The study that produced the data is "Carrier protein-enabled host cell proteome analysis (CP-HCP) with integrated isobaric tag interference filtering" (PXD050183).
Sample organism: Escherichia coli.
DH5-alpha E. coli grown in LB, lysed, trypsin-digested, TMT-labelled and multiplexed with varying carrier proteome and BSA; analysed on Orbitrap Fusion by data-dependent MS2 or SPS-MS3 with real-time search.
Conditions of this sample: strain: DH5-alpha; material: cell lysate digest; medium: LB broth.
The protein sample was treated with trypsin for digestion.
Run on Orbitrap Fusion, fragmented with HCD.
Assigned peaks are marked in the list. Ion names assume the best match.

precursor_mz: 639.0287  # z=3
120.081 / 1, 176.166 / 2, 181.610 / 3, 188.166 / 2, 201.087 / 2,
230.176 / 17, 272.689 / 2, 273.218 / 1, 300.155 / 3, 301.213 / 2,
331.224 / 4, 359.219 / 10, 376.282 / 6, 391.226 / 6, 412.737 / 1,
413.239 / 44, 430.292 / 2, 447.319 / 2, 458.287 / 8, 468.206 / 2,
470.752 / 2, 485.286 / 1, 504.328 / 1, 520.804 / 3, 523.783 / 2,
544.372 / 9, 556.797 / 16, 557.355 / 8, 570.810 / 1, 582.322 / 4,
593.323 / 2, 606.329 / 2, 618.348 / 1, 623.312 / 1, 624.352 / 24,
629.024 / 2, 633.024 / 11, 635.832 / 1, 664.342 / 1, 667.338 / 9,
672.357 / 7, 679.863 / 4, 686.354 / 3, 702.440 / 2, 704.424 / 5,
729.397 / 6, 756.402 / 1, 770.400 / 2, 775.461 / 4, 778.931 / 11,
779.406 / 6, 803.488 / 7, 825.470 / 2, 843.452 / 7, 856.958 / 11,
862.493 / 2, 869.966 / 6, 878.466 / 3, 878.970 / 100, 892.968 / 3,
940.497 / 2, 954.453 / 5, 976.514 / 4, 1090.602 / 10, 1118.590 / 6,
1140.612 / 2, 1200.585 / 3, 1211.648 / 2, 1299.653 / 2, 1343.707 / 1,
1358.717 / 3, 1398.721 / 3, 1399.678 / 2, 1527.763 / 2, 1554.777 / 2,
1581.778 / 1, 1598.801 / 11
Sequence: not identified